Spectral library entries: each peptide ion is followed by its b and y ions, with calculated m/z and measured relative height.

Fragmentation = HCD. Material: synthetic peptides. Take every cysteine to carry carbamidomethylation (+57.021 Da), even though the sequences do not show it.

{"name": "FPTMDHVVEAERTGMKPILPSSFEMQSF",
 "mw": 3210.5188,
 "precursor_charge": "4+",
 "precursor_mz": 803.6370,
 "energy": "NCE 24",
 "mz": [166.086, 245.128, 253.118, 381.177, 512.217, 592.244, 680.673, 706.835, 718.368, 762.370, 808.740, 851.390, 857.763, 900.777, 915.437, 944.457, 978.490, 987.143, 1016.154, 1020.506, 1077.048],
 "height": [47, 8, 92, 8, 4, 5, 6, 3, 11, 15, 6, 7, 15, 100, 11, 46, 13, 63, 13, 10, 24],
 "label": ["y1", "b2", "y2", "y3", "y4", "b5", "b18^3", "b12^2", "b19^3", "y20^3", "b22^3", "b15^2", "b23^3", "b24^3", "b16^2", "b25^3", "y17^2", "b26^3", "b27^3", "b18^2", "b19^2"]}

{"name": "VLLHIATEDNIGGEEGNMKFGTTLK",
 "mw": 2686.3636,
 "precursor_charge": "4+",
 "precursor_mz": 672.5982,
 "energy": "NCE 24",
 "mz": [147.113, 213.160, 260.197, 439.261, 463.303, 471.234, 496.774, 519.314, 527.936, 548.795, 553.796, 565.951, 576.387, 610.338, 613.316, 647.424, 666.382, 667.359, 677.837, 706.348, 734.859, 748.472, 791.401, 796.402, 810.065, 847.760, 848.422, 863.439, 877.514, 905.936, 992.541, 1039.560, 1096.582, 1106.584],
 "height": [3, 3, 1, 1, 1, 1, 3, 1, 2, 2, 9, 1, 2, 5, 5, 3, 2, 1, 4, 15, 100, 2, 7, 2, 10, 2, 19, 1, 2, 1, 5, 1, 1, 16],
 "label": ["y1", "b2", "y2", "b8^2", "b4", "y13^3", "b9^2", "y5", "y15^3", "y10^2", "b10^2", "y16^3", "b5", "b11^2", "y11^2", "b6", "y6", "b13^2", "y12^2", "y13^2", "y14^2", "b7", "y15^2", "b15^2", "b23^3", "b24^3", "y16^2", "y24^3", "b8", "y17^2", "b9", "y9", "y10", "b10"]}

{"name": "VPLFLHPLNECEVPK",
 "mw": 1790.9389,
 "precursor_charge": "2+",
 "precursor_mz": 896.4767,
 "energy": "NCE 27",
 "mz": [147.113, 197.128, 244.166, 310.213, 343.234, 457.281, 570.365, 611.798, 707.424, 725.363, 741.874, 761.350, 798.416, 846.943, 988.477, 1085.530, 1222.589, 1335.673, 1449.719, 1482.741, 1548.788, 1595.825],
 "height": [3, 5, 100, 10, 6, 16, 18, 13, 53, 31, 18, 5, 6, 29, 4, 91, 43, 16, 24, 10, 79, 4],
 "label": ["y1", "b2", "y2", "b3", "y3", "b4", "b5", "y10^2", "b6", "b12^2", "y12^2", "y6", "y13^2", "y14^2", "y8", "y9", "y10", "y11", "b12", "y12", "b13", "y13"]}

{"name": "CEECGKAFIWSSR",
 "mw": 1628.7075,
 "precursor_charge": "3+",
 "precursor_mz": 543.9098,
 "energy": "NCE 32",
 "mz": [175.119, 262.151, 268.135, 290.081, 324.677, 349.183, 382.639, 418.157, 419.123, 491.691, 497.777, 526.288, 535.262, 579.154, 606.303, 636.175, 648.346, 670.824, 735.346, 764.270, 795.415, 835.307, 866.452, 982.376, 994.547, 1051.568, 1095.460],
 "height": [19, 3, 4, 18, 3, 32, 2, 8, 10, 3, 3, 7, 100, 3, 17, 3, 41, 24, 19, 4, 29, 9, 30, 14, 2, 5, 2],
 "label": ["y1", "y2", "y4^2", "b2", "y5^2", "y3", "b6^2", "b7^2", "b3", "b8^2", "y8^2", "y9^2", "y4", "b4", "y10^2", "b5", "y5", "y11^2", "y12^2", "b6", "y6", "b7", "y7", "b8", "y8", "y9", "b9"]}

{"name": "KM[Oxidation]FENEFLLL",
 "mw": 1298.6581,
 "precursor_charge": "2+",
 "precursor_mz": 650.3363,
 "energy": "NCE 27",
 "mz": [132.102, 245.186, 358.270, 398.171, 471.705, 528.247, 552.249, 584.789, 666.292, 795.334, 942.403, 1055.487, 1168.571],
 "height": [6, 39, 2, 5, 16, 15, 1, 5, 1, 26, 50, 100, 12],
 "label": ["y1", "y2", "y3", "b6^2", "b7^2", "b8^2", "b4", "b9^2", "b5", "b6", "b7", "b8", "b9"]}

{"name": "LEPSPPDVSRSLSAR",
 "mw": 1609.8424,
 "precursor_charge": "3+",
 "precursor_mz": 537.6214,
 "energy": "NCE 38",
 "mz": [175.119, 243.134, 246.156, 333.188, 345.206, 388.722, 438.257, 446.272, 495.770, 524.271, 533.304, 544.296, 592.823, 621.324, 636.339, 639.838, 683.354, 684.865, 749.386, 776.437, 875.506, 990.533, 1087.585, 1184.638],
 "height": [15, 14, 1, 1, 1, 2, 33, 1, 10, 1, 5, 70, 100, 3, 52, 1, 1, 70, 1, 1, 1, 1, 2, 1],
 "label": ["y1", "b2", "y2", "y3", "y6^2", "y7^2", "y8^2", "y4", "y9^2", "b5", "y5", "y10^2", "y11^2", "b6", "y12^2", "b12^2", "b13^2", "y13^2", "y14^2", "y7", "y8", "y9", "y10", "y11"]}

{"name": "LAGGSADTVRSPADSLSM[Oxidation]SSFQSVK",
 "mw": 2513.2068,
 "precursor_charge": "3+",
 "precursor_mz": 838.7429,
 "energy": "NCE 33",
 "mz": [147.113, 185.128, 242.150, 246.181, 299.171, 333.213, 461.272, 508.740, 572.267, 608.340, 693.336, 695.372, 750.356, 782.404, 921.457, 928.485, 929.440, 971.981, 1015.517, 1016.472, 1029.494, 1065.013, 1108.529, 1129.556, 1135.024, 1137.039, 1165.550, 1201.069, 1216.588, 1298.634, 1385.666, 1402.652, 1499.705],
 "height": [28, 100, 25, 18, 8, 43, 20, 8, 5, 28, 12, 28, 5, 58, 9, 8, 26, 26, 13, 67, 27, 18, 11, 11, 6, 11, 74, 26, 18, 10, 14, 11, 8],
 "label": ["y1", "b2", "b3", "y2", "b4", "y3", "y4", "y9^2", "b7", "y5", "b15^2", "y6", "y14^2", "y7", "y17^2", "b10", "y8", "y18^2", "b11", "y9", "y19^2", "y20^2", "y21^2", "y10", "b23^2", "y22^2", "y23^2", "y24^2", "y11", "b14", "b15", "y13", "y14"]}

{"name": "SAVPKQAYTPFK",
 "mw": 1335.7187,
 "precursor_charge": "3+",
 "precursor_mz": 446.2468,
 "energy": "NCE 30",
 "mz": [147.113, 159.076, 196.121, 246.644, 258.145, 294.181, 341.698, 391.234, 427.724, 491.771, 492.282, 522.280, 540.298, 589.832, 611.351, 625.351, 655.345, 682.388, 726.382, 845.452, 854.441, 982.536, 1079.588],
 "height": [22, 68, 2, 1, 11, 13, 1, 63, 1, 28, 33, 1, 100, 18, 2, 2, 9, 4, 20, 1, 33, 9, 4],
 "label": ["y1", "b2", "y3^2", "y4^2", "b3", "y2", "b7^2", "y3", "y7^2", "y8^2", "y4", "b10^2", "y9^2", "y10^2", "b6", "y11^2", "y5", "b7", "y6", "b8", "y7", "y8", "y9"]}

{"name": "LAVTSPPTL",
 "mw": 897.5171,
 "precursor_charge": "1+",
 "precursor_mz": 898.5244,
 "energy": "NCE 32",
 "mz": [132.102, 185.128, 233.150, 284.197, 330.202, 385.245, 427.255, 472.277, 514.287, 569.329, 615.335, 666.382, 714.403, 767.430],
 "height": [1, 2, 2, 1, 11, 1, 100, 1, 4, 1, 1, 1, 1, 1],
 "label": ["y1", "b2", "y2", "b3", "y3", "b4", "y4", "b5", "y5", "b6", "y6", "b7", "y7", "b8"]}

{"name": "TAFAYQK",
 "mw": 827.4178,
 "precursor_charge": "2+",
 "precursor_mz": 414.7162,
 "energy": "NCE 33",
 "mz": [147.113, 173.092, 275.171, 438.235, 509.272, 656.340, 727.377],
 "height": [100, 52, 20, 29, 33, 55, 11],
 "label": ["y1", "b2", "y2", "y3", "y4", "y5", "y6"]}

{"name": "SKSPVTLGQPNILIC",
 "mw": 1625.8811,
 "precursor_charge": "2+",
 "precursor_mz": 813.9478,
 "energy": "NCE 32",
 "mz": [179.048, 216.134, 292.133, 303.166, 357.213, 400.219, 405.217, 449.753, 498.280, 499.287, 518.301, 555.301, 600.335, 611.843, 668.385, 713.419, 724.927, 729.396, 770.432, 770.441, 898.499, 914.476, 1027.560, 1109.595, 1222.679, 1335.763, 1448.847],
 "height": [100, 17, 68, 7, 1, 7, 10, 1, 5, 11, 2, 14, 7, 22, 7, 18, 1, 15, 4, 4, 33, 1, 1, 12, 16, 17, 4],
 "label": ["y1", "b2", "y2", "b3", "b7^2", "b4", "y3", "b9^2", "b10^2", "b5", "y4", "b11^2", "b6", "b12^2", "b13^2", "b7", "b14^2", "y6", "y14^2", "b8", "b9", "y8", "y9", "b11", "b12", "b13", "b14"]}